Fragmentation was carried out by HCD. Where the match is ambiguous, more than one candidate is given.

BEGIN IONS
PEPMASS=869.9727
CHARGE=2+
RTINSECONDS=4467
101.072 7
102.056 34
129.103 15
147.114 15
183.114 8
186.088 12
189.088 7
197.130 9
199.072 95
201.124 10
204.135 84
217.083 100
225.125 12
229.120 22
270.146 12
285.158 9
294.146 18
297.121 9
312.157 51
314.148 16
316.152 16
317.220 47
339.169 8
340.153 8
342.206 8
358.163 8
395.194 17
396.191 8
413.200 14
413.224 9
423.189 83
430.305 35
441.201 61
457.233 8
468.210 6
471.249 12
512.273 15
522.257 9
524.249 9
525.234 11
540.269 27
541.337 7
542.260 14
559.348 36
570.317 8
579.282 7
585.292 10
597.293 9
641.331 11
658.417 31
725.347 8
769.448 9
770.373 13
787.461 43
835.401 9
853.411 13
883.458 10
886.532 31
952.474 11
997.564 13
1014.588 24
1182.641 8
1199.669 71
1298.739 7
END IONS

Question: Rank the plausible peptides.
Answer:
1. (pyro)-QLSEVGQQVEVELLGK (confident)

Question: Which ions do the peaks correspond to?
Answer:
101.072  imm(Q)
102.056  imm(E)
129.103  y(1)-H2O
147.114  y(1)
183.114  LS-H2O internal
186.088  GQ internal
189.088  SE-CO internal
197.130  a(2)
199.072  SE-H2O internal
201.124  LS internal
204.135  y(2)
217.083  SE internal
225.125  b(2)
229.120  EV internal
285.158  VGQ internal
294.146  b(3)-H2O
312.157  b(3)
314.148  GQQ internal
316.152  SEV internal
317.220  y(3)
340.153  EVE-H2O internal
342.206  VEL internal
358.163  EVE internal
423.189  b(4)-H2O
430.305  y(4)
441.201  b(4)
457.233  VEVE internal
471.249  EVEL internal
512.273  a(5)
522.257  b(5)-H2O
540.269  b(5)
541.337  y(5)-H2O
559.348  y(5)
579.282  b(6)-H2O
597.293  b(6)
658.417  y(6)
725.347  b(7)
769.448  y(7)-H2O
787.461  y(7)
835.401  b(8)-H2O
853.411  b(8)
886.532  y(8)
952.474  b(9)
997.564  y(9)-NH3
1014.588  y(9)
1182.641  y(11)-NH3
1199.669  y(11)
1298.739  y(12)